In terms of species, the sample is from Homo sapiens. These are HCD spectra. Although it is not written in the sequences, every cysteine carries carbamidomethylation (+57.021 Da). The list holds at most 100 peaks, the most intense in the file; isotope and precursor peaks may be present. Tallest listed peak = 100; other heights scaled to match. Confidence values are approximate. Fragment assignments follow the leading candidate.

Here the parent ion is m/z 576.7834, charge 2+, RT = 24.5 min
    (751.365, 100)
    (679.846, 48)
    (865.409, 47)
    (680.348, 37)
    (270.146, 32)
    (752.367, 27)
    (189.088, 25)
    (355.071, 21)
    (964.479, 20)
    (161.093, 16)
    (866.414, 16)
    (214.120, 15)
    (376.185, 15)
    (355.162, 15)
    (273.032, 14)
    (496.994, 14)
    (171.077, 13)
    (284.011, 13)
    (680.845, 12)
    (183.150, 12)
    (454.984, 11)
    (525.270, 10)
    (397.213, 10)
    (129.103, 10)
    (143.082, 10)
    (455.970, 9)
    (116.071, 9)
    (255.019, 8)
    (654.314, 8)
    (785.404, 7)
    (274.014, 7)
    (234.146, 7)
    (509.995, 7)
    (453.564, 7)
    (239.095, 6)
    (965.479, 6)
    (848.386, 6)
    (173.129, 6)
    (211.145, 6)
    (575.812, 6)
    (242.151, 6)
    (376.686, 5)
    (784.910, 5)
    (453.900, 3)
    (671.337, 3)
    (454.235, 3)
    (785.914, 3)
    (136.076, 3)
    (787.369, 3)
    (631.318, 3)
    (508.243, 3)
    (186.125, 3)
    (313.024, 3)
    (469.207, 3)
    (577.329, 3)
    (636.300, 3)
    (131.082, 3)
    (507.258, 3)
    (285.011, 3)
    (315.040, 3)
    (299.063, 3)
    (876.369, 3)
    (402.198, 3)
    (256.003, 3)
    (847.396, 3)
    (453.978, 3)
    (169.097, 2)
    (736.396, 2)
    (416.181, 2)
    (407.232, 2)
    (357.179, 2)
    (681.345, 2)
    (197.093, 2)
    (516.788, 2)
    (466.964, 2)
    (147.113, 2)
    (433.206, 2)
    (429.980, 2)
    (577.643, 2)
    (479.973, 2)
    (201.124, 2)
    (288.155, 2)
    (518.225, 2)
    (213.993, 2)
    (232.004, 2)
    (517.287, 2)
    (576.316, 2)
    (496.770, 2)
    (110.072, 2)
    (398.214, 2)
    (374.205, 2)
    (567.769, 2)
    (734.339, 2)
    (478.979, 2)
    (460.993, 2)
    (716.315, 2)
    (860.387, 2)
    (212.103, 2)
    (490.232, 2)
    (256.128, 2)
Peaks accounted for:
751.37  y6
865.41  y7
270.15  b3-18
752.37  y6 iso1
189.09  b2
964.48  y8
161.09  a2
866.41  y7 iso1
214.12  int VN
376.19  y6^2+
355.16  int PEQ
171.08  b2-18
525.27  y4
397.21  y3
129.10  y1-18
654.31  y5
234.15  y2
965.48  y8 iso1
848.39  y7-17
173.13  int TV-28
376.69  y6^2+ iso1
136.08  imm(Y)
508.24  y4-17
186.13  int VN-28
469.21  int NPEQ
636.30  y5-18
507.26  y4-18
402.20  b4
847.40  y7-18
147.11  y1
433.21  y7^2+
201.12  int TV
288.16  b3
518.23  int PEQY
398.21  y3 iso1
374.21  a4
567.77  precursor-18^2+
734.34  y6-17
212.10  int NP
Assignment: STVNPEQYSK
Confidence in the match: confident, 99%
Elemental formula: C49H77N13O19
Cleavages seen: 8 of 9
Precursor neutral mass: 1151.552 Da
Order not shown by the fragments: S1-T2